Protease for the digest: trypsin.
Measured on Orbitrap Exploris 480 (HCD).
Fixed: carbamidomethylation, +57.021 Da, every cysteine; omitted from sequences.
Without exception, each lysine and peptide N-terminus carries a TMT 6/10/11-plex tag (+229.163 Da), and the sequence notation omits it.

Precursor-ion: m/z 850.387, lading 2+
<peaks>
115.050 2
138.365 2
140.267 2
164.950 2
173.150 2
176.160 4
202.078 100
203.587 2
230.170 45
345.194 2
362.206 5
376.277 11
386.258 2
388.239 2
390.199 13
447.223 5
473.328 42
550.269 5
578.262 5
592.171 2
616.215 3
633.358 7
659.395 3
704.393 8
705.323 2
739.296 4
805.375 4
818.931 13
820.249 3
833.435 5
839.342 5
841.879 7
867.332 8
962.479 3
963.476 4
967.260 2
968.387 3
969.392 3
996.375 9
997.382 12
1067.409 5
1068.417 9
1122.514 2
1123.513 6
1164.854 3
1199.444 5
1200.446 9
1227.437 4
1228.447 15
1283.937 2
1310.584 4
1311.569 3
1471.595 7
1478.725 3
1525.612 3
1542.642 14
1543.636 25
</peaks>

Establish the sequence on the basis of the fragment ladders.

At charge 2+, a precursor m/z of 850.387 gives a neutral mass of 1698.759 Da.

Here is the y series, read from the C-terminus and starting from water plus a proton (19.018):
y1 376.277: +357.259 = K(+229.16)
y2 473.328: +97.051 = P
y3 633.358: +160.030 = C(+57.02)
y4 704.393: +71.035 = A
y5 833.435: +129.042 = E
y6 962.479: +129.044 = E
y7 1122.514: +160.035 = C(+57.02)
y9 1310.584: +188.070 = a gap that could be G + M, or S + T
Spacing between the final y ion and MH+: 389.18 = C(+57.02) with the terminal +229.16

The b-ion series, read from the N-terminus, with a start of 1.007 (one proton):
b1 390.199: +389.192 = C(+57.02) with the terminal +229.16
b2 447.223: +57.024 = G
b3 578.262: +131.039 = M
b5 867.332: +289.070 = a gap that could be C(+57.02) + E
b6 996.375: +129.043 = E
b7 1067.409: +71.034 = A
b8 1227.437: +160.028 = C(+57.02)
Remaining mass between the last b ion and MH+ - H2O: 454.32 = a gap that could be K(+229.16) + P

This spectrum was matched to CGMCEEACPK, which has a computed mass of 1698.760 Da.

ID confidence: 99%
Fragment ions: [(230.170, "intact tag"), (362.206, "a1"), (376.277, "y1"), (390.199, "b1"), (447.223, "b2"), (473.328, "y2"), (550.269, "a3"), (578.262, "b3"), (633.358, "y3"), (704.393, "y4"), (833.435, "y5"), (839.342, "a5"), (841.879, "p-NH3(2+)"), (867.332, "b5"), (962.479, "y6"), (968.387, "a6"), (969.392, "a6 iso1"), (996.375, "b6"), (1067.409, "b7"), (1122.514, "y7"), (1199.444, "a8"), (1227.437, "b8"), (1310.584, "y9")]